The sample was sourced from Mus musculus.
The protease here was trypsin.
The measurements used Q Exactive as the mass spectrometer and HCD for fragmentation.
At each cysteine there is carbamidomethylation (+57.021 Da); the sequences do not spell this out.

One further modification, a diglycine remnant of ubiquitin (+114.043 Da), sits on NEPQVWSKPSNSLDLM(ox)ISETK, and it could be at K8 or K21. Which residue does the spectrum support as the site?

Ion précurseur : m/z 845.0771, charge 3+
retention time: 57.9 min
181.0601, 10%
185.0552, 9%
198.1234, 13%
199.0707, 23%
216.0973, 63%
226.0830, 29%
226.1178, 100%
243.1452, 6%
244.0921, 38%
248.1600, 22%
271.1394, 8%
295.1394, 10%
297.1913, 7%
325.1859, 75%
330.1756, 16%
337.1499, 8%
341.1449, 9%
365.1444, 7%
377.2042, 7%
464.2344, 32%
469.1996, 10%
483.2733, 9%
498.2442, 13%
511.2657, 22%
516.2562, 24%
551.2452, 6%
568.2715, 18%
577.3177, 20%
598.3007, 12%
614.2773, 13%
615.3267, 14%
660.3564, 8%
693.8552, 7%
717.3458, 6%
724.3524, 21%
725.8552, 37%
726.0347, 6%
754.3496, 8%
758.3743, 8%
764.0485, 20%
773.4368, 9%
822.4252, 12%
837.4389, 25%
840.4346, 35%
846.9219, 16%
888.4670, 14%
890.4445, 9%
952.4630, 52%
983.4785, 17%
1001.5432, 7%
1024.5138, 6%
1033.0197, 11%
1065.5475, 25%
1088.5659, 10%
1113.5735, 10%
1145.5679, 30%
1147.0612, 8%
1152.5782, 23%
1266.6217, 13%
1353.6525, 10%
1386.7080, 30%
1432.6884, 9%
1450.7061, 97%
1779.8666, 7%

Fits K8, not K21: y(4) at 464.2344, y(7) at 837.4389 and y(9) at 1065.5475. The site is K8, and the peptide is written NEPQVWSK(gg)PSNSLDLM(ox)ISETK.

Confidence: very strong, 99%
Labelled peaks: 198.1234 is internal PQ-CO | 216.0973 is a(2) | 226.0830 is b(2)-H2O | 226.1178 is internal PQ | 244.0921 is b(2) | 248.1600 is y(2) | 325.1859 is internal PQV | 330.1756 is internal SK(gg) | 341.1449 is b(3) | 377.2042 is y(3) | 464.2344 is y(4) | 469.1996 is b(4) | 498.2442 is internal WSK(gg)-H2O | 511.2657 is internal PQVW | 516.2562 is internal WSK(gg) | 551.2452 is b(5)-NH3 | 568.2715 is b(5) | 577.3177 is y(5) | 598.3007 is internal PQVWS | 614.2773 is internal PSNSLD | 615.3267 is internal VWSK(gg) | 660.3564 is y(6)-CH4SO | 693.8552 is y(13)-CH4SO++ | 717.3458 is y(13)-NH3++ | 724.3524 is y(6) | 725.8552 is y(13)++ | 754.3496 is b(6) | 764.0485 is y(19)+++ | 773.4368 is y(7)-CH4SO | 837.4389 is y(7) | 840.4346 is internal PQVWSK(gg) | 846.9219 is y(14)++ | 888.4670 is y(8)-CH4SO | 890.4445 is y(15)++ | 952.4630 is y(8) | 983.4785 is y(16)++ | 1001.5432 is y(9)-CH4SO | 1033.0197 is y(17)++ | 1065.5475 is y(9) | 1113.5735 is y(19)-CH4SO++ | 1145.5679 is y(19)++ | 1152.5782 is y(10) | 1266.6217 is y(11) | 1353.6525 is y(12) | 1386.7080 is y(13)-CH4SO | 1432.6884 is y(13)-H2O | 1450.7061 is y(13) | 1779.8666 is y(15)